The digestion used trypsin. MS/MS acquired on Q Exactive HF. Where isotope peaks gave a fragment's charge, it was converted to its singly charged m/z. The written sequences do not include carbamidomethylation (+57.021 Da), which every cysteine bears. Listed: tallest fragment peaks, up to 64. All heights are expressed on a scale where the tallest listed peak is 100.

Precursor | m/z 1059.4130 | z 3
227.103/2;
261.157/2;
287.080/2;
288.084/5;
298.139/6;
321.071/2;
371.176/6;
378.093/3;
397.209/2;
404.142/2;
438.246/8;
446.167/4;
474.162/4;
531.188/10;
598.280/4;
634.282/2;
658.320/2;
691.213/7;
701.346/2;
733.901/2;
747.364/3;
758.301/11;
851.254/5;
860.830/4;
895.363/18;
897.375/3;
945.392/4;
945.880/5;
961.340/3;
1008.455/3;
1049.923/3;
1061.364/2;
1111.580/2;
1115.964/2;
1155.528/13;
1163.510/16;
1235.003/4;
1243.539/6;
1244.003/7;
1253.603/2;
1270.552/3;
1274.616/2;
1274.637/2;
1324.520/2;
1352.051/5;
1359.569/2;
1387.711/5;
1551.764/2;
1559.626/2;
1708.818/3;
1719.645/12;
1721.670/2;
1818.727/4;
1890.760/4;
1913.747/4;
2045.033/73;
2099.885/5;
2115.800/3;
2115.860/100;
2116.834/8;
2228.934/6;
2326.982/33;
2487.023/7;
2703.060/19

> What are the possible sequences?
DGDWGCCPLPEAVCCEDFIHCCPHGK
Certainty: firm

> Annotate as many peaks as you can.
internal PE (227.103); b3 (288.084); internal PEA (298.139); internal CC (321.071); internal CPL (371.176); internal GCC (378.093); internal PEAV (397.209); internal WGC (404.142); y4 (438.246); a4 (446.167); b4 (474.162); b5 (531.188); y5 (598.280); b6 (691.213); y6 (758.301); b7 (851.254); y7 (895.363); y15 2+ (945.392); y8 (1008.455); y17-NH3 2+ (1049.923); b9 (1061.364); y9 (1155.528); y19 2+ (1163.510); y20-NH3 2+ (1235.003); y10 (1270.552); y22 2+ (1352.051); y12 (1559.626); y13 (1719.645); y14 (1818.727); y17 (2115.860); y18 (2228.934); y22 (2703.060)